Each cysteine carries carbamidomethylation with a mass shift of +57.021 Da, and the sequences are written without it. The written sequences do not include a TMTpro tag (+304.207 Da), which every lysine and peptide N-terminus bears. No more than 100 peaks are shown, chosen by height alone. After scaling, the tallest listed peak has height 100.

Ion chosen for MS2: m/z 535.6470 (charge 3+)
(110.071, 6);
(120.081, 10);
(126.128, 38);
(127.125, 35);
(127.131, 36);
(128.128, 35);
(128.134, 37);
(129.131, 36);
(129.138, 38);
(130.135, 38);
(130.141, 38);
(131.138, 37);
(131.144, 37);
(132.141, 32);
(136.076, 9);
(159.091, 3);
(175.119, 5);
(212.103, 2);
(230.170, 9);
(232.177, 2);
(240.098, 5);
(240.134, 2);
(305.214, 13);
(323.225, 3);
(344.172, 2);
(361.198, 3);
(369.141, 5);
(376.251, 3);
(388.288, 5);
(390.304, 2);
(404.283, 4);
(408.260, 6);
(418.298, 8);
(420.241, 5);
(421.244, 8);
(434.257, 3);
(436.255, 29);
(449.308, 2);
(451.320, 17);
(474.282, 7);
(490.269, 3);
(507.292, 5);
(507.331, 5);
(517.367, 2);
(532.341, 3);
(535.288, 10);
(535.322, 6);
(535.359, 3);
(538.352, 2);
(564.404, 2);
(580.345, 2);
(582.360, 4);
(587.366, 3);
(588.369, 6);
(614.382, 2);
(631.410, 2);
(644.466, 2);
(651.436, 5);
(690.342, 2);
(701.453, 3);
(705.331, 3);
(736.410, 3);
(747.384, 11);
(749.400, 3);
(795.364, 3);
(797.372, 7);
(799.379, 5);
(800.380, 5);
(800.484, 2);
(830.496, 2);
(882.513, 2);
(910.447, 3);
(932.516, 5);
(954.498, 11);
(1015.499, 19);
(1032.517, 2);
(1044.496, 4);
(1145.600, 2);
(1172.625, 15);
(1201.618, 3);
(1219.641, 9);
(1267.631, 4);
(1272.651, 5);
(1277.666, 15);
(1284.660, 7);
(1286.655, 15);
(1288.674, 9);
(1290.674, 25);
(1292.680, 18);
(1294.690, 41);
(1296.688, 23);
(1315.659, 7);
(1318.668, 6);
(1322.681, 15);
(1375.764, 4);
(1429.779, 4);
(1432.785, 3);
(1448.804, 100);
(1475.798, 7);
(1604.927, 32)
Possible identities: {"LNVWDLSK plus a sodium ion in place of a proton (+21.982 Da), site not determined": "possible"}
Fragment ions:
tag reporter 126.128
tag reporter 127.125
tag reporter 127.131
tag reporter 128.128
tag reporter 128.134
tag reporter 129.131
tag reporter 129.138
tag reporter 130.135
tag reporter 130.141
tag reporter 131.138
tag reporter 131.144
tag reporter 132.141
W immonium 159.091
tag ion 305.214
a1 390.304
b1 418.298
y1 451.320
b2 532.341
y2 538.352
b3-NH3 614.382
b3 631.410
y3 651.436
b5 954.498
precursor 1604.927

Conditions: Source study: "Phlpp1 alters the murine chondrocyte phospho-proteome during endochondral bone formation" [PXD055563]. The sample derives from Mus musculus. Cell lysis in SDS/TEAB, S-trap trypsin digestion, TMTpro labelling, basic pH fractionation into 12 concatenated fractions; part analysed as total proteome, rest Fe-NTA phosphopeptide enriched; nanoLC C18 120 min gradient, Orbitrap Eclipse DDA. Experimental condition: material: chondrocytes; extract: total protein (unenriched); fraction: 07. The peptides come from proteins digested with trypsin.